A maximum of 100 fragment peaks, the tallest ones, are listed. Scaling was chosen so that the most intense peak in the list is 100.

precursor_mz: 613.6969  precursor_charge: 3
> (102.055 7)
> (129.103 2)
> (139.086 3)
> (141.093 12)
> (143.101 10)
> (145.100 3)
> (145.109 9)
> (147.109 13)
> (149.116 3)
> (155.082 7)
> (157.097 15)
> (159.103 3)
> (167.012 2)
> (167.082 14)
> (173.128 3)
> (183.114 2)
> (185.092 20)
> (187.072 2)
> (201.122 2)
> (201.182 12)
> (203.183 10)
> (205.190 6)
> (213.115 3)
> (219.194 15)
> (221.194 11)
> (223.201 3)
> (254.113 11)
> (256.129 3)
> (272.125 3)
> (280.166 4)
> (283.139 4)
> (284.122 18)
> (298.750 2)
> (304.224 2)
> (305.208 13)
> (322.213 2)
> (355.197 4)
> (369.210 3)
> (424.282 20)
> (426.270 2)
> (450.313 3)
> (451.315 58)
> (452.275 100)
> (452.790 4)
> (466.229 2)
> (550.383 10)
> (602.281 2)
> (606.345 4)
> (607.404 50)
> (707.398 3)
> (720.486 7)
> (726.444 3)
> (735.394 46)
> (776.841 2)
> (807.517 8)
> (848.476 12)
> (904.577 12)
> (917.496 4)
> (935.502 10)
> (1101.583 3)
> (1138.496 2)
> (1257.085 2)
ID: [+304.2054]-FPGEISPSLGVK[+304.2054]
Estimated confidence: 55%
Other possibilities: [+304.2054]-FPGELSPSLGVK[+304.2054] (40%)
Leucine and isoleucine cannot be told apart here.
Precursor neutral mass: 1838.069 Da
What each peak is (first sequence): 102.055: E immonium, 129.103: internal GV-CO, 155.082: internal PG, 157.097: internal GV, 167.082: internal SP-H2O, 173.128: internal IS-CO, 185.092: internal SP, 201.122: internal IS, 284.122: internal PGE, 305.208: cleaved tag, 355.197: internal PSLG, 424.282: a1, 451.315: y1, 452.275: b1, 452.790: y6(2+), 550.383: y2, 606.345: b3, 607.404: y3, 707.398: a4, 720.486: y4, 735.394: b4, 807.517: y5, 848.476: b5, 904.577: y6, 917.496: b6-H2O, 935.502: b6, 1101.583: b8-H2O

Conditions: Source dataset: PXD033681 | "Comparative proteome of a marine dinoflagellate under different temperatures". The biological source of the sample is Prorocentrum donghaiense. Conditions of this sample: material: cells; medium: K medium in filtered seawater (30 psu); itraq mix: 19, 22, 25 and 28 °C, two biological replicates each. Digest: trypsin. Tandem mass spectra were obtained on Q Exactive by means of HCD fragmentation.